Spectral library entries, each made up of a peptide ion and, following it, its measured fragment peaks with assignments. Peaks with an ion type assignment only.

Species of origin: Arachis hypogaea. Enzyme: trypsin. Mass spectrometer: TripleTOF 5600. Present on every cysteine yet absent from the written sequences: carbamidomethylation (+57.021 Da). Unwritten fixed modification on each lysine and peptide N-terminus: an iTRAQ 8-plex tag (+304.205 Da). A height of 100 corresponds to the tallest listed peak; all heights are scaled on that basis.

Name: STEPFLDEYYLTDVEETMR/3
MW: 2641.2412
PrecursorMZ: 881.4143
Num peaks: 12
136.076 100 immonium Y
175.122 31 y1
305.211 15 intact tag
407.215 13 y3
473.242 15 int(PFLD)
622.340 51 b3
665.300 20 y5
764.354 20 y6
866.445 18 b5
1093.522 19 y9
1094.556 19 b7
1223.602 16 b8
Confidence: probable

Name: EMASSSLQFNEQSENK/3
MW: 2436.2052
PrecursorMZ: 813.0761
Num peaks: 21
305.211 29 intact tag
434.254 100 b1
451.311 53 y1
565.295 42 b2
565.350 32 y2
636.342 65 b3
694.388 18 y3
705.344 13 b4-H2O
723.361 45 b4
763.422 15 y4-H2O
781.425 38 y4
792.402 27 b5-H2O
810.385 30 b5
869.428 16 a6
879.418 43 b6-H2O
897.413 25 b6
992.499 18 b7-H2O
1010.528 20 b7
1138.562 20 b8
1152.601 13 y7
1285.646 20 b9
Confidence: secure

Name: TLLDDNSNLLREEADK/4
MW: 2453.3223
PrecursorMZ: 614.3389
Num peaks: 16
406.261 87 b1
451.317 43 y1
491.346 32 a2
501.338 32 b2-H2O
519.343 100 b2
566.346 20 y2
632.421 13 b3
854.437 12 y12 2+
862.497 18 b5
903.451 9 y13-NH3 2+
1051.565 9 y6
1160.574 8 b8-NH3
1164.655 18 y7
1277.725 9 y8
1592.859 12 y11
1822.903 14 y13
Confidence: secure

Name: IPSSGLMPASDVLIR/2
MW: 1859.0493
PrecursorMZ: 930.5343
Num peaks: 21
175.119 5 y1
305.211 13 intact tag
371.158 2 int(PASD)
390.302 9 a1
401.288 1 y3
418.296 66 b1
442.230 2 int(PSSGL)
500.357 11 y4
573.273 2 int(PSSGLM)
702.408 1 y6
721.894 1 y14 2+
853.486 1 y8-NH3
859.526 1 b6
870.495 6 y8
990.542 1 b7
1001.559 2 y9
1171.656 1 y11
1258.659 2 y12
1424.763 2 y14-H2O
1442.775 99 y14
1860.055 100 p
Confidence: secure